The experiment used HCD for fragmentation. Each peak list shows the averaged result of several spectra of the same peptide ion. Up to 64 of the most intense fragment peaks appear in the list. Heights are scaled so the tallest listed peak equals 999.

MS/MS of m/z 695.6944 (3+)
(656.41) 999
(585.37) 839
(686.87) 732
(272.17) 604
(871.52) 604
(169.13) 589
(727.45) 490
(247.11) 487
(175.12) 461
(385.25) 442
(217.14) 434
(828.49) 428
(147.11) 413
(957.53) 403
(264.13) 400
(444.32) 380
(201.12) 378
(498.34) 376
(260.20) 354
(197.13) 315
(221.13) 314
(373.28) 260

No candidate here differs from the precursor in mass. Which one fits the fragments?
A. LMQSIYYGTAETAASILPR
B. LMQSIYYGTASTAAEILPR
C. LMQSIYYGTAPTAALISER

LMQSIYYGTAETAASILPR, option A. Matches among the b and y ions: 9 for A, 5 for B and 2 for C.

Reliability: firm
Fragment ions: y1+ = 175.12, SI internal = 201.12, a2+ = 217.14, y2+ = 272.17, y3+ = 385.25, y4+ = 498.34, y5+ = 585.37, y6+ = 656.41, y7+ = 727.45, y8+ = 828.49, y9+ = 957.53